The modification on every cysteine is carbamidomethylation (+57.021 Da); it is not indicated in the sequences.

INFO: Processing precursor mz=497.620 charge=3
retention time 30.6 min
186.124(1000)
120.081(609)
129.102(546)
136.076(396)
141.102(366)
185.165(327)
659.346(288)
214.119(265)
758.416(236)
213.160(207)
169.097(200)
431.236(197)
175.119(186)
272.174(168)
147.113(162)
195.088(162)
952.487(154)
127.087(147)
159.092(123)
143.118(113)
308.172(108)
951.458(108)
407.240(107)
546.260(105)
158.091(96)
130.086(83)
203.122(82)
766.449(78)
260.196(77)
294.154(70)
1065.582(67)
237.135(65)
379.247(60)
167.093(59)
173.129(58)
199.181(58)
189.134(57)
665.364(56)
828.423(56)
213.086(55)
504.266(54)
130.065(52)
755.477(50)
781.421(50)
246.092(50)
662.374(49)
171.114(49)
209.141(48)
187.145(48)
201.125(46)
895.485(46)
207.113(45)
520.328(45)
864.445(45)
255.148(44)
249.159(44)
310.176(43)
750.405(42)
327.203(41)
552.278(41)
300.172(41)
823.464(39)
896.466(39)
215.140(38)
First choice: NVIVLGHVLDAQGR
Posterior probability: 99%
Modifications: none | Cleavages seen: 9 of 13 | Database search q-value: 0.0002 | Observed mass: 1489.838 Da | Residues the ladder does not order: N1-V2, G6-H7, A11-G13
Peak assignments:
ion	m/z
a2	186.124
y6	659.346
b2	214.119
y7	758.416
y4	431.236
y1	175.119
y9	952.487
internal-LGH	308.172
internal-VLGH	407.240
y5	546.260
y1-NH3	158.091
internal-GHV	294.154
y10	1065.582
b3-NH3	310.176
b3	327.203

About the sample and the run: enzyme=trypsin. Instrument = Q Exactive HF; fragmentation = HCD.